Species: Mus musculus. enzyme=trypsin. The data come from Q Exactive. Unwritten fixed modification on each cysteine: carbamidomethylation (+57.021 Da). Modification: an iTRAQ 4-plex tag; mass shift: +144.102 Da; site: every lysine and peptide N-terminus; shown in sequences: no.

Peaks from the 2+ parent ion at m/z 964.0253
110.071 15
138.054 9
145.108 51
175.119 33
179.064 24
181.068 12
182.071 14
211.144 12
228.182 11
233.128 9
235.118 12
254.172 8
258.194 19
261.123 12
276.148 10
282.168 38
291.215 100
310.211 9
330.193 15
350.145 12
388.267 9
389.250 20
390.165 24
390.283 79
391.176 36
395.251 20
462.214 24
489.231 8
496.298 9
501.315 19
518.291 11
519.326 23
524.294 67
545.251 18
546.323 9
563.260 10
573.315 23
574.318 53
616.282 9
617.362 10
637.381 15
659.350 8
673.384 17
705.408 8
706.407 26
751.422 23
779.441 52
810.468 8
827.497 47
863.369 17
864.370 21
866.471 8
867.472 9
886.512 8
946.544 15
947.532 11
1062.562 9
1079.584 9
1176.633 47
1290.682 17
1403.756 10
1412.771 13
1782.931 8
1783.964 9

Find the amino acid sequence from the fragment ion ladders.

The neutral mass of the precursor (m/z 964.0253, 2+) is 1926.036 Da.

y ladder, starting at 19.018 for water plus a proton, read from the C-terminus:
y1 175.119: +156.101 = R
y3 389.250: +214.131 = perhaps L/I + T (order unknown)
y4 518.291: +129.041 = E
y5 617.362: +99.071 = V
y7 827.497: +210.135 = perhaps L/I + P (order unknown)
y9 1079.584: +252.087 = perhaps D + H (order unknown)
y10 1176.633: +97.049 = P
y11 1290.682: +114.049 = N
y12 1403.756: +113.074 = L/I
Remainder from the last y ion to MH+: 523.29 = a stretch of undetermined residues

Take a proton (1.007) as the start and read the b series from the N-terminus:
b1 282.168: +281.161 = H with the terminal +144.10
b2 395.251: +113.083 = L/I
b3 524.294: +129.043 = E
b4 637.381: +113.087 = L/I
b5 751.422: +114.041 = N

Result: HLELNP[gap 252.087][gap 210.135]VE[gap 214.131]R, incomplete where a mass is shown. Any L could be I.

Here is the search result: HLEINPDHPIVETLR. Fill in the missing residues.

Gap 252.087 -> DH (252.086)
Gap 210.135 -> PI (210.137)
Gap 214.131 -> TL (214.132)
Peptide mass: 1926.044 Da (calculated).

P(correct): 99%
Peak labels:
y1+ +R	175.119
y3+ +TL	389.250
y4+ +E	518.291
y5+ +V	617.362
y7+ +PI	827.497
y9+ +DH	1079.584
y10+ +P	1176.633
y11+ +N	1290.682
y12+ +I	1403.756
b1+ +H	282.168
b2+ +L	395.251
b3+ +E	524.294
b4+ +I	637.381
b5+ +N	751.422
y7-NH3+	810.468
y8-H2O+	946.544
y8-NH3+	947.532
y9-NH3+	1062.562
a1+	254.172
a3+	496.298
internal-PIV	310.211
internal-PDH	350.145
internal-PDHPIV	659.350
immonium H	110.071
tag ion	145.108